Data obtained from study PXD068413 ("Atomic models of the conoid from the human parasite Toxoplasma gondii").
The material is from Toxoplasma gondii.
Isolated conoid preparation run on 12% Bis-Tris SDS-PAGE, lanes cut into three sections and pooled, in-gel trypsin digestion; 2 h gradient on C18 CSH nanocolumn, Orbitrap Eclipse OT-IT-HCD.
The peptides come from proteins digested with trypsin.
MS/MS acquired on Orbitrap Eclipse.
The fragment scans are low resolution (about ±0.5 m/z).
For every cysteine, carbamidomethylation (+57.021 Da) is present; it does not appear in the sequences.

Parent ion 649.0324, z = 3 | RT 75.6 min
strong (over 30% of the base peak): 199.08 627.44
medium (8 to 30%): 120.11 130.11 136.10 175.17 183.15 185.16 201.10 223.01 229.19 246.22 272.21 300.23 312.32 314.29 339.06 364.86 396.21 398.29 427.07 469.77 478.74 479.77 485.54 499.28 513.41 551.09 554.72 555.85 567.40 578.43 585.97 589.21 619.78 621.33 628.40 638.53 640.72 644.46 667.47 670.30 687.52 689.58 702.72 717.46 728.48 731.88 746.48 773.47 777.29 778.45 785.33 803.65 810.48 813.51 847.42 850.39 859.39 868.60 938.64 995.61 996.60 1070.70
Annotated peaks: 175.17 [y1] | 627.44 [y5] | 314.29 [y5++] | 728.48 [y6] | 364.86 [y6++] | 938.64 [y8] | 995.61 [y9] | 667.47 [y12++] | 859.39 [y16++] | 229.19 [b2] | 300.23 [b3] | 272.21 [a3] | 513.41 [a5 or y4-NH3] | 628.40 [y5 isotope] | 996.60 [y9 isotope]
Best hit: IDALQAPLQGPLTPQQVR
Estimated confidence: almost certain
Mods: none
Chemical formula: C86H145N25O26
Explained intensity: 32%
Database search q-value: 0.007
Protein match: Pre-mRNA-processing factor 17 (TGME49_265410, A0A125YIT1)
Protein's organism: Toxoplasma gondii
Stretches of unproven order: I1-D2, L4-A6, P7-Q9, P11-L12, P14-V17